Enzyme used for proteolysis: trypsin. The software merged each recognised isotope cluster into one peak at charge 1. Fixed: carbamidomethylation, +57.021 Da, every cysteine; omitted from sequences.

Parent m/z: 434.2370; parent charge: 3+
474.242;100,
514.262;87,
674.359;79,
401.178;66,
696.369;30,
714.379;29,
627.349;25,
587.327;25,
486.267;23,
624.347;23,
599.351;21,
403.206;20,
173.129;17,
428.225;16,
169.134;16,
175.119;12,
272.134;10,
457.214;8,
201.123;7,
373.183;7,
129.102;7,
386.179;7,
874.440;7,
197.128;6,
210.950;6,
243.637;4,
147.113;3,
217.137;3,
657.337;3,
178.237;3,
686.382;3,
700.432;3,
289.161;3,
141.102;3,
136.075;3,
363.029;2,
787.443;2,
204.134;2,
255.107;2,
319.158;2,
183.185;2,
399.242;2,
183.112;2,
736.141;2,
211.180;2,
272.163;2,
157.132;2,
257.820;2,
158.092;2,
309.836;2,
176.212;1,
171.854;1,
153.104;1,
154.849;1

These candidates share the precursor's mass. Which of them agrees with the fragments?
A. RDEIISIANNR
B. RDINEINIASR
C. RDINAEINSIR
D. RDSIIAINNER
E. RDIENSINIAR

A fits best. Looking at matched b and y ions, we get 12 for A, 3 for B, 2 for C, 2 for D and 4 for E.

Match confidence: very strong, 99%
Marked peaks: 175.12 y1, 289.16 y2, 403.21 y3, 474.24 y4, 587.33 y5, 674.36 y6, 787.44 y7, 272.13 b2, 401.18 b3, 514.26 b4, 627.35 b5, 714.38 b6, 158.09 y1-NH3, 386.18 y3-NH3, 457.21 y4-NH3, 657.34 y6-NH3, 255.11 b2-NH3, 696.37 b6-H2O, 373.18 a3, 486.27 a4, 599.35 a5, 686.38 a6, 173.13 int IS-CO, 183.11 int IS-H2O, 201.12 int IS, 272.16 int SIA